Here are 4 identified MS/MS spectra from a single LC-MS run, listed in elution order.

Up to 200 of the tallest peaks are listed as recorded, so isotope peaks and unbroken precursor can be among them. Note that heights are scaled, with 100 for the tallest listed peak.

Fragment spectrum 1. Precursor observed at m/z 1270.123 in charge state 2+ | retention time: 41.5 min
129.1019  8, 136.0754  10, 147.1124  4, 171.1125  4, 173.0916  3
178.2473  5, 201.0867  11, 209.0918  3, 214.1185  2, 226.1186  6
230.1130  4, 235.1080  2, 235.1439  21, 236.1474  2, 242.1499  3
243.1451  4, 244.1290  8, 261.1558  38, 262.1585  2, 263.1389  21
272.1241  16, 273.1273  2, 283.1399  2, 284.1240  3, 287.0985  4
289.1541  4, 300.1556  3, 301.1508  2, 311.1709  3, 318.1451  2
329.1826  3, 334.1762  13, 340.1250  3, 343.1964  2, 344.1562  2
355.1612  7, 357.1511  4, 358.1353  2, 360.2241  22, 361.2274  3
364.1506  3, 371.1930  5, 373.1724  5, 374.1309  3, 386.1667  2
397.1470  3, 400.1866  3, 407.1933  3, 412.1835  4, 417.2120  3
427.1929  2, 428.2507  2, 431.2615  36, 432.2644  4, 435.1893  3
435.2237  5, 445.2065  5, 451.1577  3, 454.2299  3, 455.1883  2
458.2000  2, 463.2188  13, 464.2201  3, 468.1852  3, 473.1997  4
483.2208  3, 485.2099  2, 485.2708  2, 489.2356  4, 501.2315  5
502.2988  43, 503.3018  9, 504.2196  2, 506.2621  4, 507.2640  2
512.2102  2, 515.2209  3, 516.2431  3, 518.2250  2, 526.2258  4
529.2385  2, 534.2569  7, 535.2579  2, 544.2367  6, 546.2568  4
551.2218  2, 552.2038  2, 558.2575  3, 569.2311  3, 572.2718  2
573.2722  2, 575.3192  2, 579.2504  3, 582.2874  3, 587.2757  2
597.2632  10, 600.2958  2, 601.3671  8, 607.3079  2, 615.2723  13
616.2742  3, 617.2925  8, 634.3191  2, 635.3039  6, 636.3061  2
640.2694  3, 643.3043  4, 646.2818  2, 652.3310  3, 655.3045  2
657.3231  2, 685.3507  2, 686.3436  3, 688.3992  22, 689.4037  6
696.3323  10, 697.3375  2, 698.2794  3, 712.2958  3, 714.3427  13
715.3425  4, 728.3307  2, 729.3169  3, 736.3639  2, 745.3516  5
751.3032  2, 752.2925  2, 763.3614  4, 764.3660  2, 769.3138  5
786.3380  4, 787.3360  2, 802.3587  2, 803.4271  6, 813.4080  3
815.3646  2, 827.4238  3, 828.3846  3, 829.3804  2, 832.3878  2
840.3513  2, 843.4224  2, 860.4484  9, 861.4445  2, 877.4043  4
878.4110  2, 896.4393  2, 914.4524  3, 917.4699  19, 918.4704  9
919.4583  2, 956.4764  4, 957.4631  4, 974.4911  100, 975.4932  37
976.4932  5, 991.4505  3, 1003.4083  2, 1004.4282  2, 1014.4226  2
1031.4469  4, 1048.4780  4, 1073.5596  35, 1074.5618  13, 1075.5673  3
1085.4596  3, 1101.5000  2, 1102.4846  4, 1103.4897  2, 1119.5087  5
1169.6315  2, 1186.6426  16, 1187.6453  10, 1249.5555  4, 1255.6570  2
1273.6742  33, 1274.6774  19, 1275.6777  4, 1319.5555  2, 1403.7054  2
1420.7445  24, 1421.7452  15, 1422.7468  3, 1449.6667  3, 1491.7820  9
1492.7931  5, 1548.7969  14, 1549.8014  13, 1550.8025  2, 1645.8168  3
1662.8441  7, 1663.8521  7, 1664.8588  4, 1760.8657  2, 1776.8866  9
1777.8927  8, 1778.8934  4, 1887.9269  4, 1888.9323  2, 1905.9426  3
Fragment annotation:
y1 147.1124
y2 261.1558
y3 360.2241
y4 431.2615
y5 502.2988
y6 601.3671
y7 688.3992
y8 803.4271
y9 860.4484
y10 917.4699
y11 974.4911
y12 1073.5596
y13 1186.6426
y14 1273.6742
y15 1420.7445
y16 1491.7820
y17 1548.7969
y18 1662.8441
y19 1776.8866
b2 263.1389
b3 334.1762
b4 463.2188
b5 534.2569
b6 635.3039
b7 763.3614
b8 877.4043
b9 991.4505
b10 1048.4780
b11 1119.5087
y1-H2O 129.1019
y2-H2O 243.1451
y2-NH3 244.1290
y3-NH3 343.1964
y5-NH3 485.2708
y9-NH3 843.4224
y11-H2O 956.4764
y11-NH3 957.4631
y14-H2O 1255.6570
y15-NH3 1403.7054
y18-NH3 1645.8168
y20-NH3 1887.9269
b4-H2O 445.2065
b5-H2O 516.2431
b6-H2O 617.2925
b7-H2O 745.3516
b10-NH3 1031.4469
b11-H2O 1101.5000
b11-NH3 1102.4846
b12-NH3 1249.5555
b14-NH3 1449.6667
a2 235.1439
a4 435.2237
a5 506.2621
a6 607.3079
internal VA 171.1125
internal AT 173.0916
internal AE 201.0867
internal VN 214.1185
internal TQ 230.1130
internal FS 235.1080
internal VAA 242.1499
internal AEA 272.1241
internal ATQ-H2O 283.1399
internal GGGD 287.0985
internal VAE 300.1556
internal ATQ 301.1508
internal SVAA 329.1826
internal TQN 344.1562
internal QNN 357.1511
internal VAEA 371.1930
internal AEAT 373.1724
internal TQNN 458.2000
Y immonium 136.0754
a2 isotope 236.1474
y2 isotope 262.1585
internal AEA isotope 273.1273
y3 isotope 361.2274
y4 isotope 432.2644
b4 isotope 464.2201
y5 isotope 503.3018
a5 isotope 507.2640
b5 isotope 535.2579
b6 isotope 636.3061
y7 isotope 689.4037
b7 isotope 764.3660
y9 isotope 861.4445
b8 isotope 878.4110
y10 isotope 918.4704
y11 isotope 975.4932
y11 2nd isotope 976.4932
y12 isotope 1074.5618
y12 2nd isotope 1075.5673
b11-NH3 isotope 1103.4897
y13 isotope 1187.6453
y14 isotope 1274.6774
y14 2nd isotope 1275.6777
y15 isotope 1421.7452
y15 2nd isotope 1422.7468
y16 isotope 1492.7931
y17 isotope 1549.8014
y17 2nd isotope 1550.8025
y18 isotope 1663.8521
y18 2nd isotope 1664.8588
y19 isotope 1777.8927
y19 2nd isotope 1778.8934
y20-NH3 isotope 1888.9323
Likeliest peptide: YVAEATQNNGAFSLVGGGDSVAAVNK (prob. 0.99)
Molecular formula: C109H171N31O39
Monoisotopic mass: 2538.2350 Da
Bonds covered: 24 of 25
Protein match: Phosphoglycerate kinase (pgk, A0A2G9IDY9)
Protein's organism: Prevotella intermedia
Neutral mass: 2538.231 Da

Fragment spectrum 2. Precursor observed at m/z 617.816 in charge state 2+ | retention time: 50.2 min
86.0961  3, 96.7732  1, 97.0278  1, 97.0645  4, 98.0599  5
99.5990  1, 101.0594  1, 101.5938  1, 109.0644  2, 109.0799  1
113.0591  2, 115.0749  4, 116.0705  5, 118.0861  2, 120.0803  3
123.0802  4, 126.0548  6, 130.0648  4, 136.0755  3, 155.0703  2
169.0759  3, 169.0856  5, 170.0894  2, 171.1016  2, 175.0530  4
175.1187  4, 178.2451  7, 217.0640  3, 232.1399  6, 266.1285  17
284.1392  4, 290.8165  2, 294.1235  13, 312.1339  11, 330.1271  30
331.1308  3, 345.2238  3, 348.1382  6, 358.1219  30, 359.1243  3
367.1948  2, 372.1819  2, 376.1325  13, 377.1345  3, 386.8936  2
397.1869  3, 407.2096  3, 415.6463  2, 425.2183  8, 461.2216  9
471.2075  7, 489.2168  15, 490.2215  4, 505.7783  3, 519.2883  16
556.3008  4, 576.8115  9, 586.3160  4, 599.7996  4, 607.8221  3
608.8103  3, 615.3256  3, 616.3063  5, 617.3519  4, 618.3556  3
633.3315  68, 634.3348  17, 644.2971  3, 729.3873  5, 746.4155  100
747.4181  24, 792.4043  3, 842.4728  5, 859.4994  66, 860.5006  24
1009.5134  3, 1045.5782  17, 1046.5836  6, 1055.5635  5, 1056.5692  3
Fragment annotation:
y1 175.1187
y2 232.1399
y3 345.2238
y5 519.2883
y6 633.3315
y7 746.4155
y8 859.4994
y9 1045.5782
b2 376.1325
b3 489.2168
y6-H2O 615.3256
y7-NH3 729.3873
y8-NH3 842.4728
b2-CH4SO 312.1339
b2-H2O 358.1219
b3-CH4SO 425.2183
b3-H2O 471.2075
a2 348.1382
a3 461.2216
precursor-H2O++ 608.8103
L/I immonium 86.0961
b2-H2O isotope 359.1243
b2 isotope 377.1345
b3 isotope 490.2215
y6 isotope 634.3348
y7 isotope 747.4181
y8 isotope 860.5006
y9 isotope 1046.5836
Likeliest peptide: [+42.0106]-M[+15.9949]WLINSSIGR (prob. 0.99)
Molecular formula: C54H87N15O16S
Monoisotopic mass: 1233.6176 Da
Bonds covered: 8 of 9
Neutral mass: 1233.617 Da

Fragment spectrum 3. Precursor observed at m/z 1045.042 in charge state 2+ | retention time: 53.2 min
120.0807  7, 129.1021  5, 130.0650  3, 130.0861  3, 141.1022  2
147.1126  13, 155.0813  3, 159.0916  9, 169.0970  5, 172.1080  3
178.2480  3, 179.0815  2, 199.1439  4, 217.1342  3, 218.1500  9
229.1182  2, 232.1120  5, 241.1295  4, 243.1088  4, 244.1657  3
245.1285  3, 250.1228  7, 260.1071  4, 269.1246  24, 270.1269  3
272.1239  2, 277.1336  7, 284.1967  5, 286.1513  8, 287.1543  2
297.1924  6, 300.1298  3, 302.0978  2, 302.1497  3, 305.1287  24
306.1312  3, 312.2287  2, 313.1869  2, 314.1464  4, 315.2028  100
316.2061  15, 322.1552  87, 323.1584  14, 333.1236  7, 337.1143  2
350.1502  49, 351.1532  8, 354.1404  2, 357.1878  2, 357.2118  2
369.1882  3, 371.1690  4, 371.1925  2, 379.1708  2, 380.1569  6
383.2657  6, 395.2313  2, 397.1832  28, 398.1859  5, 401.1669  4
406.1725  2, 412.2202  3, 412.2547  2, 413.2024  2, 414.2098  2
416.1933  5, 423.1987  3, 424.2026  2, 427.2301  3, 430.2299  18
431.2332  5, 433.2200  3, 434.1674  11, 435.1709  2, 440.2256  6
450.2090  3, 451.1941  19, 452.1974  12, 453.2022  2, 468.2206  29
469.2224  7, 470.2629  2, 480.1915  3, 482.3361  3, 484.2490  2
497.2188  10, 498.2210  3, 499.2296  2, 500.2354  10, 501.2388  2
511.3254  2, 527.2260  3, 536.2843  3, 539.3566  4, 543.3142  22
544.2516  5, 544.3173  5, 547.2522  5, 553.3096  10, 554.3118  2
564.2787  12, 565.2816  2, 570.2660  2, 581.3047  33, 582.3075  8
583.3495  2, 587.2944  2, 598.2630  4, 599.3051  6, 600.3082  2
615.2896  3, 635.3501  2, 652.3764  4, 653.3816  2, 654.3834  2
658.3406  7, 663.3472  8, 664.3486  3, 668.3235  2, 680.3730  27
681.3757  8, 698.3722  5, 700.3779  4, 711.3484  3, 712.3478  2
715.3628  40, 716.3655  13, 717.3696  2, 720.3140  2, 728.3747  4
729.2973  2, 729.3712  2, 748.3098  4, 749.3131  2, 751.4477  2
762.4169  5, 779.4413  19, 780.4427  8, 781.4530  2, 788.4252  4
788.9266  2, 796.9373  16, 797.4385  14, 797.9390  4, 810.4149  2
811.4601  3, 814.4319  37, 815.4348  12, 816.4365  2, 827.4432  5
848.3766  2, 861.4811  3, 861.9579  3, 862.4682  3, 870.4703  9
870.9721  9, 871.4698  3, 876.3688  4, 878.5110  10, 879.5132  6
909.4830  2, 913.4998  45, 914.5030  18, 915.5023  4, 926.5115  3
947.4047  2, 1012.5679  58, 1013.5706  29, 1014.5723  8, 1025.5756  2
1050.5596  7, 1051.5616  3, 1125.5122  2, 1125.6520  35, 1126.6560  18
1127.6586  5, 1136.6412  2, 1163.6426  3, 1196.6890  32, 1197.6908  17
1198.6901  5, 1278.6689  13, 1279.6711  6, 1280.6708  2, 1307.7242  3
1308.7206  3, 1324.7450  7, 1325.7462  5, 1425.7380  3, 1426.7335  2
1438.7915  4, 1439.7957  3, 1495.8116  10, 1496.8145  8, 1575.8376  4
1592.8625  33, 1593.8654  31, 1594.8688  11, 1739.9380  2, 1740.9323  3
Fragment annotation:
y1 147.1126
y2 218.1500
y3 315.2028
y4 430.2299
y5 543.3142
y6 658.3406
y7 715.3628
y8 814.4319
y9 913.4998
y10 1012.5679
y11 1125.6520
y12 1196.6890
y13 1324.7450
y14 1438.7915
y15 1495.8116
y16 1592.8625
y16++ 796.9373
y17 1739.9380
y17++ 870.4703
b2 350.1502
b3 497.2188
y1-H2O 129.1021
y1-NH3 130.0861
y3-H2O 297.1924
y4-H2O 412.2202
y4-NH3 413.2024
y13-NH3 1307.7242
y16-NH3 1575.8376
y16-NH3++ 788.4252
y17-NH3++ 861.9579
b6-NH3 748.3098
b7-NH3 876.3688
b8-NH3 947.4047
a2 322.1552
internal PA-CO 141.1022
internal PG 155.0813
internal PA 169.0970
internal VV 199.1439
internal FP-CO 217.1342
internal DI 229.1182
internal NQ 243.1088
internal FP 245.1285
internal PGN 269.1246
internal VGD 272.1239
internal AIV 284.1967
internal GNQ 300.1298
internal FPG 302.1497
internal IVV 312.2287
internal QAI 313.1869
internal NQA 314.1464
internal GNQA 371.1690
internal VVGD 371.1925
internal AIVV 383.2657
internal PGNQ 397.1832
internal GDID 401.1669
internal QAIV 412.2547
internal FPGN 416.1933
internal NQAI 427.2301
internal PGNQA 468.2206
internal PGNQAI 581.3047
F immonium 120.0807
W immonium 159.0916
internal PGN isotope 270.1269
y3 isotope 316.2061
a2 isotope 323.1584
b2 isotope 351.1532
internal PGNQ isotope 398.1859
y4 isotope 431.2332
internal PGNQA isotope 469.2224
b3 isotope 498.2210
y5 isotope 544.3173
internal PGNQAI isotope 582.3075
y7 isotope 716.3655
y7 2nd isotope 717.3696
b6-NH3 isotope 749.3131
y16-NH3++ isotope 788.9266
y16++ isotope 797.4385
y16++ 2nd isotope 797.9390
y8 isotope 815.4348
y8 2nd isotope 816.4365
y17++ isotope 870.9721
y17++ 2nd isotope 871.4698
y9 isotope 914.5030
y9 2nd isotope 915.5023
y10 isotope 1013.5706
y10 2nd isotope 1014.5723
y11 isotope 1126.6560
y11 2nd isotope 1127.6586
y12 isotope 1197.6908
y12 2nd isotope 1198.6901
y13-NH3 isotope 1308.7206
y13 isotope 1325.7462
y14 isotope 1439.7957
y15 isotope 1496.8145
y16 isotope 1593.8654
y16 2nd isotope 1594.8688
y17 isotope 1740.9323
Likeliest peptide: WYFPGNQAIVVVGDIDPAK (prob. 0.99)
Molecular formula: C99H145N23O27
Monoisotopic mass: 2088.0680 Da
Bonds covered: 17 of 18
Neutral mass: 2088.069 Da

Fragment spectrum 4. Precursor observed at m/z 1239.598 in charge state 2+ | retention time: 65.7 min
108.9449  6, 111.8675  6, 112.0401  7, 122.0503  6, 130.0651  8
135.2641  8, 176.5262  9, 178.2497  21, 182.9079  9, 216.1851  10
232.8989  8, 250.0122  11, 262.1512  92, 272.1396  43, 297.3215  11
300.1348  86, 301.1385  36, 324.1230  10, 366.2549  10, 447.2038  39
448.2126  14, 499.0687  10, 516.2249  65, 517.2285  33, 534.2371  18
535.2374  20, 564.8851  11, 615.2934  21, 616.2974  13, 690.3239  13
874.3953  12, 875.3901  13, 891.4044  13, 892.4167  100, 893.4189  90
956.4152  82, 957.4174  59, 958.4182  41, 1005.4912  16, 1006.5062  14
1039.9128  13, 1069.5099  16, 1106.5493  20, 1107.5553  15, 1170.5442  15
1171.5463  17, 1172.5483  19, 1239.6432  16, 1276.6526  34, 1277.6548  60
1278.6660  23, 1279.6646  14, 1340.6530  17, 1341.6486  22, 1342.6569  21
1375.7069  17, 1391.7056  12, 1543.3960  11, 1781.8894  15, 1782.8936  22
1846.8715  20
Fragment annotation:
y2 262.1512
y4 448.2126
y8 956.4152
y9 1069.5099
y10 1170.5442
y12 1340.6530
b4 535.2374
b16 1782.8936
y8-CH4SO 892.4167
y10-CH4SO 1106.5493
y12-CH4SO 1276.6526
b8-H2O 874.3953
y8-CH4SO isotope 893.4189
y8 isotope 957.4174
y8 2nd isotope 958.4182
y10-CH4SO isotope 1107.5553
y10 isotope 1171.5463
y10 2nd isotope 1172.5483
y12 isotope 1341.6486
y12 2nd isotope 1342.6569
Likeliest peptide: SWFNVGNSFVGLTIPYM[+15.9949]TADSR (prob. 0.90)
Molecular formula: C112H164N28O34S
Monoisotopic mass: 2477.1685 Da
Bonds covered: 8 of 21
Protein match: Fibronectin type-III domain-containing protein (CUC04_08065, A0A2G9IHV9)
Protein's organism: Prevotella intermedia
Neutral mass: 2477.181 Da

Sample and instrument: The sample analysed here came from Prevotella intermedia ATCC 25611 = DSM 20706. Cells lysed and fractionated; SDS-PAGE into 12 gel segments, in-gel trypsin digestion; Dionex UHPLC with Orbitrap Fusion Lumos, FAIMS, HCD/CID/ETD/EThcD. The sample: strain: ATCC 25611. The protease used was trypsin. The experiment used Orbitrap Fusion Lumos as its mass spectrometer.